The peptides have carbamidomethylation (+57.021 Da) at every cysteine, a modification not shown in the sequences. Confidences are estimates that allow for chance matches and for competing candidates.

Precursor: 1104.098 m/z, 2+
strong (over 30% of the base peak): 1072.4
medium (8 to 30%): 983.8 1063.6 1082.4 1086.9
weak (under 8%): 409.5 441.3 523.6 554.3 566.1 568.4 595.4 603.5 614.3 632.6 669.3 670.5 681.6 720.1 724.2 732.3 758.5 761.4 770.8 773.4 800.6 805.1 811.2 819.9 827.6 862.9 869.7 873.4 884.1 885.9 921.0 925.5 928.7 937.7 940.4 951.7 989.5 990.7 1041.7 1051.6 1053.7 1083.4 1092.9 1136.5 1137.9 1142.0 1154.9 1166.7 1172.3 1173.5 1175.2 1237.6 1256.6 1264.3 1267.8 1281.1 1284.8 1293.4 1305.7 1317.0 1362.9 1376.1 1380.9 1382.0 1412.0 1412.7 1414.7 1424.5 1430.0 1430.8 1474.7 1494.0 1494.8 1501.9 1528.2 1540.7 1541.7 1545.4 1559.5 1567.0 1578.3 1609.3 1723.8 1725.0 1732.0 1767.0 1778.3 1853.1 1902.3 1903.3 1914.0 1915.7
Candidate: LQLETEIE[Methyl]ALKEELLFM[Oxidation]K (confidence 0.90)
Modified residues: methylation on E8 and oxidation on M17
Backbone bonds with an ion: 9 of 17
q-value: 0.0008
Protein's organism: Homo sapiens
Precursor neutral mass: 2206.181 Da
Fragment annotation: 441.3 y3; 554.3 y4; 827.6 b7; 925.5 y7; 983.8 y16++; 1041.7 b9; 1053.7 y8; 1136.5 b10-H2O; 1166.7 y9; 1237.6 y10; 1380.9 y11; 1412.0 b12; 1767.0 b15

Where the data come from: Source organism: Homo sapiens. The sample: strain: MCF-7; material: cells; extract: immunoprecipitate, in-gel trypsin digest. Protein digestion was performed with trypsin. MS2 resolution: low (0.5 m/z tolerance).